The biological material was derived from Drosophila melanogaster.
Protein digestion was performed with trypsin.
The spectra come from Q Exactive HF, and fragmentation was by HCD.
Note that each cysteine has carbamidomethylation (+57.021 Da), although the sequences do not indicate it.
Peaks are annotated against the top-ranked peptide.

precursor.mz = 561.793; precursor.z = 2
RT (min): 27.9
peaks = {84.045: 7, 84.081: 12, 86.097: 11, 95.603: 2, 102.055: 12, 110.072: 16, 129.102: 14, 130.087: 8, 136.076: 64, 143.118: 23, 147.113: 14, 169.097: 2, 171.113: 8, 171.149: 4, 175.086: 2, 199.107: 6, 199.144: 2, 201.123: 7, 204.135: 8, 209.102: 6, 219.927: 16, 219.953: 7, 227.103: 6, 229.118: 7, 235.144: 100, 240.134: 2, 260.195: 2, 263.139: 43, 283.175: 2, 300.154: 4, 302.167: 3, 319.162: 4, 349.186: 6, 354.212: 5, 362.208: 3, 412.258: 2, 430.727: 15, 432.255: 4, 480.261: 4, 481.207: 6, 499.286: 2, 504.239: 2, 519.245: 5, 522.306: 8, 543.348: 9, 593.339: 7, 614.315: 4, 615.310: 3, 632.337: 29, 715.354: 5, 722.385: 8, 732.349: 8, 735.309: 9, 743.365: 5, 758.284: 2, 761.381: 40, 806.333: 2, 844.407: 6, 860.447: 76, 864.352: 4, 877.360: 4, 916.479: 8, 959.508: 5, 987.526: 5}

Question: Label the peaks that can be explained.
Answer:
84.045 → immonium E-H2O
84.081 → immonium K-NH3
102.055 → immonium E
129.102 → y1-H2O
130.087 → y1-NH3
136.076 → immonium Y
147.113 → y1
171.149 → internal-VV-CO
199.144 → internal-VV
201.123 → internal-VE-CO
229.118 → internal-VE
235.144 → a2
263.139 → b2
300.154 → internal-VEA
362.208 → b3
430.727 → y7²⁺
432.255 → y3
480.261 → y8²⁺
615.310 → y5-NH3
632.337 → y5
743.365 → y6-H2O
761.381 → y6
860.447 → y7
959.508 → y8

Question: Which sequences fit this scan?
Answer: YVVEAEREK
Reliability: 99%

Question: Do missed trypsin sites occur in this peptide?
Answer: It contains 1, located after R7.

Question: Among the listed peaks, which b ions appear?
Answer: b2 and b3.